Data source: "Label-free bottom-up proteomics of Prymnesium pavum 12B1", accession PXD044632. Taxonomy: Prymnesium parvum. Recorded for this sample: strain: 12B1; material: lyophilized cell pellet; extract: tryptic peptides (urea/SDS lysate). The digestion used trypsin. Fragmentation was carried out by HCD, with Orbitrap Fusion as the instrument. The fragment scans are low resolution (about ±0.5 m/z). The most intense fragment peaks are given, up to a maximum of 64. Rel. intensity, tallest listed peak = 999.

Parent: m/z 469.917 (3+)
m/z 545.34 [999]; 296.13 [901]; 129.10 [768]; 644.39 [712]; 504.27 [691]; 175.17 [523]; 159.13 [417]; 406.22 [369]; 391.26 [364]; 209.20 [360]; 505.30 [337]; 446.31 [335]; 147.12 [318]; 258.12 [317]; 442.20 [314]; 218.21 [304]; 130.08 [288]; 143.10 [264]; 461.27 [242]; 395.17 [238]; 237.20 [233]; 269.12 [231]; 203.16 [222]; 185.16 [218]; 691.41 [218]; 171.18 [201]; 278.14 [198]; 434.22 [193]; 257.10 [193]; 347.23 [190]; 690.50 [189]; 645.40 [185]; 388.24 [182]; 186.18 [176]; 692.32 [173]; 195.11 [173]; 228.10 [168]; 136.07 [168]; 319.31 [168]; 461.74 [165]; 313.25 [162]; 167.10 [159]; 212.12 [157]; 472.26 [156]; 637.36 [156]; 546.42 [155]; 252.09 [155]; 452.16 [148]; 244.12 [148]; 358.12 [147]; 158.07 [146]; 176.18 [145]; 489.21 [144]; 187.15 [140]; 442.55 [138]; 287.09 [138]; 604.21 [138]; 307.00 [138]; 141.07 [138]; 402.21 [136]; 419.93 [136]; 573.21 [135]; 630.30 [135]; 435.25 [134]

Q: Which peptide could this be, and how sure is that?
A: KTSATTQSVANTAK
Probability correct: 99%
Competing matches: none found

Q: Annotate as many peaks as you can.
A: 147.12: y1, 218.21: y2, 319.31: y3, 504.27: y5, 690.50: y7, 159.13: b3^2, 388.24: b4, 489.21: b5, 545.34: b11^2, 129.10: y1-H2O, 212.12: b2-H2O, 472.26: b5-NH3

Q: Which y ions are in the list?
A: y1, y2, y3, y5 and y7.

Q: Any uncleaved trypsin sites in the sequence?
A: 1; cleavage was missed after K1.

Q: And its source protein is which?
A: Sugar phosphate transporter domain-containing protein (AB1Y20_014108, A0AB34IGZ6), residues 321 to 334 (other genes whose proteins hold it: 1).